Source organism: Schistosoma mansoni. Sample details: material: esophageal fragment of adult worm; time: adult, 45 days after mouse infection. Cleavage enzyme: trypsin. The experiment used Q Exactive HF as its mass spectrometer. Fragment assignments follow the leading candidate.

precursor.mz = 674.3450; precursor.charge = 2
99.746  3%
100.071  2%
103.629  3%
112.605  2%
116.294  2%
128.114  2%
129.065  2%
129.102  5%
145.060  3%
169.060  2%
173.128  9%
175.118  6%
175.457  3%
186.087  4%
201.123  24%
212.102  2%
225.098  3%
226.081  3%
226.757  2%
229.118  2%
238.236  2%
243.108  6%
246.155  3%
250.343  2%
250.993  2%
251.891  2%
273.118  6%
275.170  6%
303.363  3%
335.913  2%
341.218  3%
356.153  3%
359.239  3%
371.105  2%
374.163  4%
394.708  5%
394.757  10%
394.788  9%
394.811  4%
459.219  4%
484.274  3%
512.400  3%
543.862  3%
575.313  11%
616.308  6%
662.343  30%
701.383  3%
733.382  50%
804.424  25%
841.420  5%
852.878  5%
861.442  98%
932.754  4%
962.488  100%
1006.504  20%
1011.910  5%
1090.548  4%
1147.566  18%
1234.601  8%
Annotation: 175.118 [y1 +R], 246.155 [y2 +A], 359.239 [y3 +I], 575.313 [y5 +SE], 662.343 [y6 +S], 733.382 [y7 +A], 804.424 [y8 +A], 861.442 [y9 +G], 962.488 [y10 +T], 1090.548 [y11 +Q], 1147.566 [y12 +G], 1234.601 [y13 +S], 201.123 [b2 +LS], 173.128 [a2], 129.065 [internal GA], 145.060 [internal SG], 186.087 [internal GQ], 273.118 [internal SGQ], 374.163 [internal SGQT]
Peptide call: LSGQTGAASSEIAR (confident, 99%)
PTMs: none
Molecular formula: C54H94N18O22
Calculated monoisotopic mass: 1346.6790 Da
Mass error: -2.6 ppm
Intensity explained: 72%
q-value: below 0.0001
Protein's organism: Schistosoma mansoni
Residues the ladder does not order: S10-E11